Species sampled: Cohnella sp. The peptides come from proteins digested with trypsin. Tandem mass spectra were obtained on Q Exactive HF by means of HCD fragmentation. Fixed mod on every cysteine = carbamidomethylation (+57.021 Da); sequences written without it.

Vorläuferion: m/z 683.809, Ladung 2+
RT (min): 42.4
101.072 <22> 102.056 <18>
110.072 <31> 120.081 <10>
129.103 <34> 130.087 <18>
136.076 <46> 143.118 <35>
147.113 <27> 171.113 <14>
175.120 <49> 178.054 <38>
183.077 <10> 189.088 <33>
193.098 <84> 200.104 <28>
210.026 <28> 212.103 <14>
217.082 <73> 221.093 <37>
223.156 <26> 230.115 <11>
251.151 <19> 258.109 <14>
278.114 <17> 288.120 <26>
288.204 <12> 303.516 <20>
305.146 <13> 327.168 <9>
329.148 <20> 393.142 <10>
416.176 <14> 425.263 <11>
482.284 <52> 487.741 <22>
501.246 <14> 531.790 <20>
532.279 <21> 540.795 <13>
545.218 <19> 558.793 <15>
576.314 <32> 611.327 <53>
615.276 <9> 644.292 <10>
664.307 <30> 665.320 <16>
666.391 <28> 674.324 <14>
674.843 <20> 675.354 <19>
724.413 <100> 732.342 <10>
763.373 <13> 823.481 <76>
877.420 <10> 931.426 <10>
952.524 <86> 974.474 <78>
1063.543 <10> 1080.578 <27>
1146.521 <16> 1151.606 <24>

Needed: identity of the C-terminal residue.
R = arginine.

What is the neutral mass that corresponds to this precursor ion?
Neutral mass = 2 × (m/z − 1.00728) = 1365.603 Da.

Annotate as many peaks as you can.
- immonium Y, 136.076
- y1, 175.120
- a2, 193.098
- b2, 221.093
- b3, 278.114
- b4, 393.142
- y7++, 487.741
- y3, 501.246
- y4, 664.307
- y5, 763.373
- y6, 877.420
- y7, 974.474
- y9, 1146.521

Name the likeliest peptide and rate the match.
GYGDPNVYYYR (very high, 99%)
Likely interfering peptide: SEAQEVLEGHLR (2+, m/z 684.35): b2 217.082, b3 288.120, y2 288.204, b4 416.176, y3 425.263, y4 482.284, b5 545.218, y5 611.327, b6 644.292, y6 724.413, y7 823.481, y8 952.524, y9 1080.578